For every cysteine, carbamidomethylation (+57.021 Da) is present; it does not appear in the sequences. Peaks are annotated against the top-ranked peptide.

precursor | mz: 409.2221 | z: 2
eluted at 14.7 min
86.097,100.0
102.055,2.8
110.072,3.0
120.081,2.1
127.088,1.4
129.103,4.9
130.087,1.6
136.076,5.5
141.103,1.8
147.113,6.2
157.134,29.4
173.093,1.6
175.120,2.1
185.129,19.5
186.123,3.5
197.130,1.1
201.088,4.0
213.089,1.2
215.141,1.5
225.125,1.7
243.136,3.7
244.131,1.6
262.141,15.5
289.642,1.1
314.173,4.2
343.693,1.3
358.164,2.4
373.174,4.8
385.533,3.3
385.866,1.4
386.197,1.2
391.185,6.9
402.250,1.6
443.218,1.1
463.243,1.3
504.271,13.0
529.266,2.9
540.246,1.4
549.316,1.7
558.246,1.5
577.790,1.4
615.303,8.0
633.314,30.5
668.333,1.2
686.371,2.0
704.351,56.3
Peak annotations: 147.11 (y1 +K), 262.14 (y2 +D), 391.19 (y3 +E), 504.27 (y4 +L), 633.31 (y5 +E), 704.35 (y6 +A), 185.13 (b2 +IA), 314.17 (b3 +E), 129.10 (y1-H2O), 130.09 (y1-NH3), 244.13 (y2-H2O), 373.17 (y3-H2O), 615.30 (y5-H2O), 157.13 (a2), 173.09 (int. AE-CO), 201.09 (int. AE), 215.14 (int. EL-CO), 225.13 (int. EL-H2O), 243.14 (int. EL), 358.16 (int. LED), 443.22 (int. AELE), 86.10 (immonium L/I), 102.06 (immonium E)
Peptide: IAELEDK (99%)
Modified residues: none; Formula: C35H60N8O14; Calculated monoisotopic mass: 816.4229 Da; Intensity explained: 88%; Bonds covered: 6 of 6; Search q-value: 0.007; Neutral mass: 816.430 Da; Residues whose order the peaks leave open: none

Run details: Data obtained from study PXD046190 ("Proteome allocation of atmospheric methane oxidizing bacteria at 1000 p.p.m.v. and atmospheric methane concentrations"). The study's record names Methylocystis rosea SV97 and Methylocapsa palsarum. Sample details: strain: MG08; material: cells from filter culture. The protease here was trypsin. Spectra from Orbitrap Exploris 480, fragmentation method HCD.